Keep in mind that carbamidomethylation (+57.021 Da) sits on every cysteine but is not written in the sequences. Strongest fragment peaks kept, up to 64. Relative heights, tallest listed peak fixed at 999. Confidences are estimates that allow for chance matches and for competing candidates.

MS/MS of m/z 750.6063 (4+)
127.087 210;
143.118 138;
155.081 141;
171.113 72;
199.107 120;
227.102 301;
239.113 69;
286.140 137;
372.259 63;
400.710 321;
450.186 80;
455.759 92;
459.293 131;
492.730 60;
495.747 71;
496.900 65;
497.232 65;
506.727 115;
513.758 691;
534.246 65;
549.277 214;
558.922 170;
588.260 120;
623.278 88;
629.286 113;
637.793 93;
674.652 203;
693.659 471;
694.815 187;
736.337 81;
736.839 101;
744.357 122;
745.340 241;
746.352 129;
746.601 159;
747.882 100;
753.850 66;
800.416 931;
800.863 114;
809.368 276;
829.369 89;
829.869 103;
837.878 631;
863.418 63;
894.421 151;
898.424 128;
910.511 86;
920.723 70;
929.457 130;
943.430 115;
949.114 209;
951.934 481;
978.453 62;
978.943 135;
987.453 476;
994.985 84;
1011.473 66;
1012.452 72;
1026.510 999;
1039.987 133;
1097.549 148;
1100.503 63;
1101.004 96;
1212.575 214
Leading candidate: GPPDHEEHLYVNTQGLDAPEPEDSPKK
Confidence in the match: 99%
Modified residues: none | Formula: C130H195N35O47 | Theoretical neutral mass: 2998.3945 Da | Error: +0.5 ppm | Share of listed intensity explained: 81%
Fragment annotation: a(2) at 127.087, internal GL-CO at 143.118, b(2) at 155.081, internal GL at 171.113, internal PE-CO at 199.107, internal PE at 227.102, internal GLD at 286.140, y(3) at 372.259, y(7) 2+ at 400.710, b(8) 2+ at 450.186, y(4) at 459.293, b(13) 3+ at 497.232, b(9) 2+ at 506.727, y(9) 2+ at 513.758, y(10) 2+ at 549.277, b(15) 3+ at 558.922, b(10) 2+ at 588.260, b(11) 2+ at 637.793, b(12) 2+ at 694.815, b(13)-H2O 2+ at 736.337, b(13)-H2O 2+ isotope at 736.839, b(13) 2+ at 745.340, prec-NH3 4+ at 746.352, prec-NH3 4+ isotope at 746.601, y(7) at 800.416, b(14) 2+ at 809.368, b(15)-NH3 2+ at 829.369, b(15)-NH3 2+ isotope at 829.869, b(15) 2+ at 837.878, y(16) 2+ at 863.418, b(16) 2+ at 894.421, y(8) at 929.457, b(17)-NH3 2+ at 943.430, y(25) 3+ at 949.114, b(17) 2+ at 951.934, b(18)-H2O 2+ at 978.453, b(18)-NH3 2+ at 978.943, b(18) 2+ at 987.453, b(9) at 1012.452, y(9) at 1026.510, y(10) at 1097.549, b(20) 2+ at 1100.503, b(20) 2+ isotope at 1101.004, y(11) at 1212.575

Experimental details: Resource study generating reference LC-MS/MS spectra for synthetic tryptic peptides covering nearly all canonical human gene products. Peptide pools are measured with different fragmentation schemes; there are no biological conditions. Peptide fragmentation: HCD. Source: synthetic peptides.